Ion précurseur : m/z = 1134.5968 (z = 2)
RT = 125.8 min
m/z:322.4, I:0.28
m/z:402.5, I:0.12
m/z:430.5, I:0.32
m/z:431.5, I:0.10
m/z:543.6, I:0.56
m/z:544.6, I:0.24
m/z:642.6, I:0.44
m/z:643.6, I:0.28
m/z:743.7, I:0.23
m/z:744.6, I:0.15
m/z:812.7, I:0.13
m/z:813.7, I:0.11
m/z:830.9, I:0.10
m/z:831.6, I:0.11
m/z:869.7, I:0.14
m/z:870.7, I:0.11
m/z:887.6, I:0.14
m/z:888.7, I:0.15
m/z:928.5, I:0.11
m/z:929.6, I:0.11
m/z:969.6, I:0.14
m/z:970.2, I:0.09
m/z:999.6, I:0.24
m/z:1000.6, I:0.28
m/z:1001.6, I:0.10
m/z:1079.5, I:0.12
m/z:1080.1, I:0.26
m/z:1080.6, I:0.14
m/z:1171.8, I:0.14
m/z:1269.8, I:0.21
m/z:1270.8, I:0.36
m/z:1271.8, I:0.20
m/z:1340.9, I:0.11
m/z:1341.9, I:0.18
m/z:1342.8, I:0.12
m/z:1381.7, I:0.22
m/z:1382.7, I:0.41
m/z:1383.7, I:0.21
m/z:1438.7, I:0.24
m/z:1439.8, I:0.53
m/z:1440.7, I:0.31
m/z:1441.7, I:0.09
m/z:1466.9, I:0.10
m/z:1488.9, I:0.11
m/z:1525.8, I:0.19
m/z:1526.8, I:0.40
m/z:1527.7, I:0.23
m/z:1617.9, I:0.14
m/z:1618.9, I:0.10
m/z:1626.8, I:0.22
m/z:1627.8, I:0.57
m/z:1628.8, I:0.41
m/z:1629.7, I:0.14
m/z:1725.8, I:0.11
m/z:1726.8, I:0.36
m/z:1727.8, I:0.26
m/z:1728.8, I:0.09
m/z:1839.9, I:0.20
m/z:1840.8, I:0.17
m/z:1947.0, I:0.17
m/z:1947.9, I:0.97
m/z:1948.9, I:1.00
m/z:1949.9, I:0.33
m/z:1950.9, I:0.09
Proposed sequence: [TMT6plex]-SIIVTSGPWVAFEQSN[Deamidated]FR [15%]; alternatively [TMT6plex]-SIIVTSGPWVAFEQ[Deamidated]SNFR [10%]
Measured neutral mass: 2267.179 Da
Peaks accounted for (top candidate):
m/z:322.4, I:0.28, annotation:y2
m/z:402.5, I:0.12, annotation:a2
m/z:430.5, I:0.32, annotation:b2
m/z:431.5, I:0.10, annotation:b2 iso1
m/z:543.6, I:0.56, annotation:b3
m/z:544.6, I:0.24, annotation:b3 iso1
m/z:642.6, I:0.44, annotation:b4
m/z:643.6, I:0.28, annotation:?
m/z:743.7, I:0.23, annotation:b5
m/z:744.6, I:0.15, annotation:?
m/z:812.7, I:0.13, annotation:b6-H2O
m/z:813.7, I:0.11, annotation:?
m/z:830.9, I:0.10, annotation:?
m/z:831.6, I:0.11, annotation:?
m/z:869.7, I:0.14, annotation:b7-H2O
m/z:870.7, I:0.11, annotation:?
m/z:887.6, I:0.14, annotation:b7
m/z:888.7, I:0.15, annotation:?
m/z:928.5, I:0.11, annotation:y7
m/z:929.6, I:0.11, annotation:?
m/z:969.6, I:0.14, annotation:?
m/z:970.2, I:0.09, annotation:?
m/z:999.6, I:0.24, annotation:y8
m/z:1000.6, I:0.28, annotation:?
m/z:1001.6, I:0.10, annotation:?
m/z:1079.5, I:0.12, annotation:?
m/z:1080.1, I:0.26, annotation:?
m/z:1080.6, I:0.14, annotation:y9-H2O
m/z:1171.8, I:0.14, annotation:?
m/z:1269.8, I:0.21, annotation:b10
m/z:1270.8, I:0.36, annotation:?
m/z:1271.8, I:0.20, annotation:?
m/z:1340.9, I:0.11, annotation:b11
m/z:1341.9, I:0.18, annotation:?
m/z:1342.8, I:0.12, annotation:?
m/z:1381.7, I:0.22, annotation:y11
m/z:1382.7, I:0.41, annotation:?
m/z:1383.7, I:0.21, annotation:?
m/z:1438.7, I:0.24, annotation:y12
m/z:1439.8, I:0.53, annotation:?
m/z:1440.7, I:0.31, annotation:?
m/z:1441.7, I:0.09, annotation:?
m/z:1466.9, I:0.10, annotation:?
m/z:1488.9, I:0.11, annotation:?
m/z:1525.8, I:0.19, annotation:y13
m/z:1526.8, I:0.40, annotation:?
m/z:1527.7, I:0.23, annotation:?
m/z:1617.9, I:0.14, annotation:?
m/z:1618.9, I:0.10, annotation:?
m/z:1626.8, I:0.22, annotation:y14
m/z:1627.8, I:0.57, annotation:?
m/z:1628.8, I:0.41, annotation:?
m/z:1629.7, I:0.14, annotation:?
m/z:1725.8, I:0.11, annotation:y15
m/z:1726.8, I:0.36, annotation:?
m/z:1727.8, I:0.26, annotation:?
m/z:1728.8, I:0.09, annotation:?
m/z:1839.9, I:0.20, annotation:?
m/z:1840.8, I:0.17, annotation:?
m/z:1947.0, I:0.17, annotation:?
m/z:1947.9, I:0.97, annotation:?
m/z:1948.9, I:1.00, annotation:?
m/z:1949.9, I:0.33, annotation:?
m/z:1950.9, I:0.09, annotation:?

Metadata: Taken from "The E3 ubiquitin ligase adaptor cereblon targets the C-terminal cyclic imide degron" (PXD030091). The study's record names Homo sapiens and Bos taurus. Sample details: material: eye lens; extract: tryptic peptides, high-pH reversed-phase fraction; fraction: 4. The peptides result from digestion with trypsin. Instrument: Orbitrap Fusion Lumos, CID. MS2 resolution: low (0.5 m/z tolerance).